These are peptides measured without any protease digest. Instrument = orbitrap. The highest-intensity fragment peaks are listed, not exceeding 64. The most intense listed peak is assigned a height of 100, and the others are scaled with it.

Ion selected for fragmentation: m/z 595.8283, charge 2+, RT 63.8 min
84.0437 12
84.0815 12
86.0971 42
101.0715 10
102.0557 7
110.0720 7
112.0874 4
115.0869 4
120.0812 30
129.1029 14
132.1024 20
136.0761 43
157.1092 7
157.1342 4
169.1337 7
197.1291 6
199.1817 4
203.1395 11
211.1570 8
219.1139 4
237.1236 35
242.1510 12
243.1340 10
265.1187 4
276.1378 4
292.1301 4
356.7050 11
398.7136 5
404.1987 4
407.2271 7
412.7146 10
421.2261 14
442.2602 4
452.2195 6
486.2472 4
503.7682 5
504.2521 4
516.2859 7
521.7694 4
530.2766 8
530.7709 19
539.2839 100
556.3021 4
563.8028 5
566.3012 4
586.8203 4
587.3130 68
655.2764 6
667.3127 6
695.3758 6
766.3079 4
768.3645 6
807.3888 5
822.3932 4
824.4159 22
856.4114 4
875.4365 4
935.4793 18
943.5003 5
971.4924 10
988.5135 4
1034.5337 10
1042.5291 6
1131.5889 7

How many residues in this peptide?
It contains 9 residues.

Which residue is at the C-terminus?
L/I, that is, leucine or isoleucine.

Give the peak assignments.
y1+ at 132.1024; y2+ at 203.1395; y7+ at 935.4793; b3+ at 442.2602; b4+ at 556.3021; b5++ at 356.7050; b6++ at 421.2261; b7+ at 988.5135; b8++ at 530.2766; b5-NH3+ at 695.3758; b6-NH3+ at 824.4159; b6-NH3++ at 412.7146; b7-NH3+ at 971.4924; b7-NH3++ at 486.2472; b8-NH3+ at 1042.5291; b8-NH3++ at 521.7694; precursor-H2O++ at 586.8203; precursor-NH3++ at 587.3130; internal-FA at 219.1139; E-H2O immonium at 84.0437; L/I immonium at 86.0971; E immonium at 102.0557; R-NH3 immonium at 112.0874; F immonium at 120.0812

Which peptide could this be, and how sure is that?
1. RVWNREFAL: 99%

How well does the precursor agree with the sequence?
m/z (calc) = 595.8251; error = +5.4 ppm.

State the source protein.
Elongator complex protein 1 (ELP1, O95163), residues 222 to 230.

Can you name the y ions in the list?
y1, y2 and y7.

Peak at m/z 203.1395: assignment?
The signal at m/z 203.1395 is annotated y2+: the last 2 residues (AL), charge 1+.